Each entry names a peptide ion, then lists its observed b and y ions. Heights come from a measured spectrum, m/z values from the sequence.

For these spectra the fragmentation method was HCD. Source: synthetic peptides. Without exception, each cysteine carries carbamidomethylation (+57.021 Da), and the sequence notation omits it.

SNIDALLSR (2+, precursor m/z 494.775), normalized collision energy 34
175.119 / 183 y1
202.082 / 768 b2
262.151 / 144 y2
315.166 / 37 b3
375.235 / 220 y3
488.319 / 270 y4
559.356 / 658 y5
674.383 / 1000 y6
787.467 / 425 y7
901.510 / 13 y8

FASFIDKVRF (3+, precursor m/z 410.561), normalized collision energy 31
166.086 / 30 y1
219.113 / 180 b2
306.145 / 40 b3
322.187 / 30 y2
389.235 / 260 y6^2
421.256 / 40 y3
462.769 / 580 y7^2
506.285 / 1000 y8^2
532.798 / 230 b9^2
541.803 / 880 y9^2
549.351 / 50 y4
664.378 / 50 y5
777.462 / 870 y6
924.530 / 210 y7
1011.562 / 50 y8

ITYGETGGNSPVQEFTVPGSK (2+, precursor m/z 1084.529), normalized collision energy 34
147.113 / 20 y1
215.139 / 30 b2
234.145 / 70 y2
291.166 / 60 y3
388.219 / 1000 y4
435.224 / 20 b4
487.287 / 80 y5
588.335 / 40 y6
735.404 / 50 y7
864.446 / 30 y8
893.400 / 10 b9
980.432 / 30 b10
992.505 / 30 y9
1188.626 / 70 y11
1275.658 / 30 y12
1389.701 / 20 y13
1503.744 / 30 y15
1604.792 / 20 y16

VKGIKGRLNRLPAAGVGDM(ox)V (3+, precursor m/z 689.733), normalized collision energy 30
118.086 / 90 y1
228.171 / 150 b2
265.122 / 230 y2
285.192 / 20 b3
380.149 / 30 y3
398.276 / 10 b4
437.170 / 40 y4
561.865 / 50 b10^2
593.260 / 20 y6
618.407 / 30 b11^2
664.297 / 10 y7
702.452 / 60 b13^2
737.970 / 70 b14^2
766.481 / 100 b15^2
771.414 / 50 y15^2
816.015 / 280 b16^2
832.387 / 10 y9
835.462 / 100 y16^2
844.526 / 180 b17^2
892.004 / 30 y17^2
902.039 / 1000 b18^2
920.515 / 650 y18^2
975.557 / 260 b19^2
984.562 / 60 y19^2

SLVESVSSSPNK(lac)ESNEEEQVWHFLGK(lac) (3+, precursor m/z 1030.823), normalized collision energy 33
110.071 / 91 y1^2
201.123 / 794 b2
219.134 / 493 y1
276.155 / 1000 y2
300.192 / 385 b3
429.234 / 280 b4
516.266 / 106 b5
536.308 / 117 y4
673.367 / 299 y5
859.446 / 460 y6
958.515 / 188 y7
1215.616 / 241 y9
1344.658 / 289 y10

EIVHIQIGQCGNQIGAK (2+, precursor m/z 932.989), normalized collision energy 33
147.113 / 251 y1
218.150 / 76 y2
243.134 / 253 b2
275.171 / 435 y3
388.255 / 230 y4
479.261 / 1000 b4
516.314 / 92 y5
592.345 / 390 b5
687.378 / 87 y7
720.404 / 352 b6
762.391 / 99 y14^2
833.488 / 151 b7
847.409 / 141 y8
890.509 / 85 b8
1018.568 / 69 b9
1032.489 / 662 y10
1145.573 / 374 y11
1273.632 / 320 y12
1386.716 / 377 y13
1477.722 / 128 b13
1523.775 / 111 y14